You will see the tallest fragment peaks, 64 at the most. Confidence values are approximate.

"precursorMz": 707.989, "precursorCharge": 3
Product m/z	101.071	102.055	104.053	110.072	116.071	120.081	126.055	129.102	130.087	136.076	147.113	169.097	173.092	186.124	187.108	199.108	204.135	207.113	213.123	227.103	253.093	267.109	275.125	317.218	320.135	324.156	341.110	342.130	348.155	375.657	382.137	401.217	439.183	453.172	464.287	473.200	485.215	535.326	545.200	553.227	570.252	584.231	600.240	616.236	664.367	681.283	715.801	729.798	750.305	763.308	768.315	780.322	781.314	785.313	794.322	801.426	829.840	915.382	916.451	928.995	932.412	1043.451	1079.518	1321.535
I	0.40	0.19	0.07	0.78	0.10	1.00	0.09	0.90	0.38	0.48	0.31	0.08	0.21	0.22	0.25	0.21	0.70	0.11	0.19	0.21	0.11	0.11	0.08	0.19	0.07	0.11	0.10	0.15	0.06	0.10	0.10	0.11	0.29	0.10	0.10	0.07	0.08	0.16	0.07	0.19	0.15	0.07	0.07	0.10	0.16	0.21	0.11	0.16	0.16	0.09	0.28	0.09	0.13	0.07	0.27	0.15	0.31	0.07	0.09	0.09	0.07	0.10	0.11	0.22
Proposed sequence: PPEDNQSFQYDHEAFLGK [confident, 99%]
Calculated monoisotopic mass: 2120.9439 Da; Cleavages seen: 15 of 17; Protein: Reticulocalbin-1 (RCN1, Q15293); Position in protein: 49-66; Measured neutral mass: 2120.945 Da; Stretches of unproven order: P1-E3
Fragment matches:
mz,ion
147.11,y1
204.14,y2
317.22,y3
464.29,y4
535.33,y5
664.37,y6
801.43,y7
401.22,y7(2+)
916.45,y8
1079.52,y9
324.16,b3
439.18,b4
553.23,b5
681.28,b6
768.32,b7
915.38,b8
1043.45,b9
1321.54,b11
729.80,b12(2+)
794.32,b13(2+)
829.84,b14(2+)
129.10,y1-H2O
130.09,y1-NH3
186.12,y2-H2O
187.11,y2-NH3
750.31,b7-H2O
785.31,b13-H2O(2+)
199.11,internal-PE-CO
227.10,internal-PE
253.09,internal-DH
267.11,internal-HE
342.13,internal-PED
348.16,internal-EAF
382.14,internal-DHE
453.17,internal-DHEA
485.22,internal-HEAF
545.20,internal-YDHE
584.23,internal-PEDNQ
101.07,Imm-Q
102.06,Imm-E
110.07,Imm-H
120.08,Imm-F
136.08,Imm-Y

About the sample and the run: Material from Homo sapiens was analysed. Fragmentation used: HCD.